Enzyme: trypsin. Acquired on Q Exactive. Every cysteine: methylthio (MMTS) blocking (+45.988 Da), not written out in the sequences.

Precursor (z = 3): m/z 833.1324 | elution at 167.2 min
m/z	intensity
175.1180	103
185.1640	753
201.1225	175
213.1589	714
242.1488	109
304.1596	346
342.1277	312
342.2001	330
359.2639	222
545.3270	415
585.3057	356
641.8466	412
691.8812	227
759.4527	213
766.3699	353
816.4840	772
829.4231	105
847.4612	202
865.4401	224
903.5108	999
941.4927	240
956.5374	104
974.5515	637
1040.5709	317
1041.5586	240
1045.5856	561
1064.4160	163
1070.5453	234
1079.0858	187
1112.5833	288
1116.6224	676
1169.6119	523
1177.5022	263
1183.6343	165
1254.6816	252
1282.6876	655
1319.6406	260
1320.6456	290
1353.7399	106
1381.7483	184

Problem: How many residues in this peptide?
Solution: The peptide is 24 residues long.

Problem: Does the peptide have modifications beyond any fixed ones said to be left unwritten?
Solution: The answer is no.

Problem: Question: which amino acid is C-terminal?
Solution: The residue is lysine (K).

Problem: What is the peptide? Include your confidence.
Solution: VLEPSRPFWGLVAAASGTLGEVIK
How sure: almost certain

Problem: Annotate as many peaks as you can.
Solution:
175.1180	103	?
185.1640	753	a(2)
201.1225	175	?
213.1589	714	b(2)
242.1488	109	internal-VAA
304.1596	346	?
342.1277	312	?
342.2001	330	b(3)
359.2639	222	y(3)
545.3270	415	y(5)
585.3057	356	b(10)²⁺
641.8466	412	b(11)²⁺
691.8812	227	?
759.4527	213	y(7)
766.3699	353	?
816.4840	772	y(8)
829.4231	105	?
847.4612	202	?
865.4401	224	?
903.5108	999	y(9)
941.4927	240	?
956.5374	104	y(10)-H2O
974.5515	637	y(10)
1040.5709	317	?
1041.5586	240	?
1045.5856	561	y(11)
1064.4160	163	?
1070.5453	234	?
1079.0858	187	?
1112.5833	288	b(9)
1116.6224	676	y(12)
1169.6119	523	b(10)
1177.5022	263	?
1183.6343	165	?
1254.6816	252	?
1282.6876	655	b(11)
1319.6406	260	?
1320.6456	290	?
1353.7399	106	?
1381.7483	184	b(12)

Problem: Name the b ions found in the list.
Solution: b2, b3, b9, b10, b11 and b12.

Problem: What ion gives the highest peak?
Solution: m/z 903.5108 = y(9); the last 9 residues (SGTLGEVIK), charge 1+.

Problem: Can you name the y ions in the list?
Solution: y3, y5, y7, y8, y9, y10, y11 and y12.

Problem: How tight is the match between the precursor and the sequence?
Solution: The theoretical value, m/z 833.1320, yields a relative error of +0.5 ppm.